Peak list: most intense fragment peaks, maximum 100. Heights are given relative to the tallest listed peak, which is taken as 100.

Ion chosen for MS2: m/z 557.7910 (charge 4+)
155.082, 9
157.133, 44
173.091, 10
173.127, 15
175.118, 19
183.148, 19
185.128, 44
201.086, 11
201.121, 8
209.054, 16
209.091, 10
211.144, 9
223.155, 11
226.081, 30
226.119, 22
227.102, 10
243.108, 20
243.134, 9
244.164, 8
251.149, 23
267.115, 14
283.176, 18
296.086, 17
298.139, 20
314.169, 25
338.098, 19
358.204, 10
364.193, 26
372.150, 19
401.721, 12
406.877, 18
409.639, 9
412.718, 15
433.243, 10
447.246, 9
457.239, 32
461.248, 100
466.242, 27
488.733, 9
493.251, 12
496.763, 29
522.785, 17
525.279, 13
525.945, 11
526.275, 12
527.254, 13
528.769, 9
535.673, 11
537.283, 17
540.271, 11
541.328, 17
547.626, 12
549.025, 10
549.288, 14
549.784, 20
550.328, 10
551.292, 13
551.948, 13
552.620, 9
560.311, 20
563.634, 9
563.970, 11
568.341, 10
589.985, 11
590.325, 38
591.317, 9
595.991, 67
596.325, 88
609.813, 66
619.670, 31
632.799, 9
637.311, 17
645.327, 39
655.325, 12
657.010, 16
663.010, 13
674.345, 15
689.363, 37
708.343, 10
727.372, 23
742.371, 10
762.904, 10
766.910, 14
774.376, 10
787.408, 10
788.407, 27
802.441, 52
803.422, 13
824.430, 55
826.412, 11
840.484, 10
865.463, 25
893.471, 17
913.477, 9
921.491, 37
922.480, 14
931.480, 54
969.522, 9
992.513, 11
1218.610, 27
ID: NQEAPLGTKAPEAPPHSEKAR (confidence 0.99)
Error: +0.2 ppm
Share of listed intensity explained: 46%
Cleavages seen: 13 of 20
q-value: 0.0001
Protein: SPATS2-like protein (Spats2l, Q91WJ7)
Position in protein: 489-509
Protein's organism: Mus musculus
Order not shown by the fragments: N1-Q2, G7-K9, P11-E12, S17-A20
Peaks accounted for: 175.12 -> y1, 226.08 -> b2-NH3, 243.11 -> b2, 243.13 -> y6^3+, 298.14 -> EAP internal, 358.20 -> GTKA internal, 364.19 -> y6^2+, 372.15 -> b3, 406.88 -> y11^3+, 412.72 -> y7^2+, 461.25 -> y8^2+, 496.76 -> y9^2+, 525.95 -> y15^3+, 526.28 -> y15^3+ isotope, 563.63 -> y16^3+, 563.97 -> y16^3+ isotope, 568.34 -> PLGTKA internal, 590.33 -> y5, 595.99 -> y17^3+, 596.33 -> y17^3+ isotope, 609.81 -> y11^2+, 619.67 -> y18^3+, 645.33 -> y12^2+, 727.37 -> y6, 742.37 -> b15-H2O^2+, 788.41 -> y15^2+, 824.43 -> y7, 893.47 -> y17^2+, 921.49 -> y8, 922.48 -> b9-NH3, 992.51 -> y9, 1218.61 -> y11
Apparently also in the isolation window: ALELEQERK, charge 2, m/z 558.31; its peaks: 185.13 -> b2, 314.17 -> b3, 560.31 -> y4, 802.44 -> y6, 931.48 -> y7

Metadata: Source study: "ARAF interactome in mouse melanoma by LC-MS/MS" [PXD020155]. The sample was obtained from Mus musculus. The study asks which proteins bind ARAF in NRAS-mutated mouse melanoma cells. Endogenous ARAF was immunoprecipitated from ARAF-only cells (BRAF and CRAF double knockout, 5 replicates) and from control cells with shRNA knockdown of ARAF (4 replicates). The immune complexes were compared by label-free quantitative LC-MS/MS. The sample: strain: NRAS-mutated mouse melanoma cells; material: cultured melanoma cells; medium: HAM F-12 with 10% fetal bovine serum; extract: anti-ARAF immunoprecipitation, on-bead tryptic digest. Proteolysis: trypsin. Acquisition details: instrument Q Exactive HF-X, fragmentation HCD.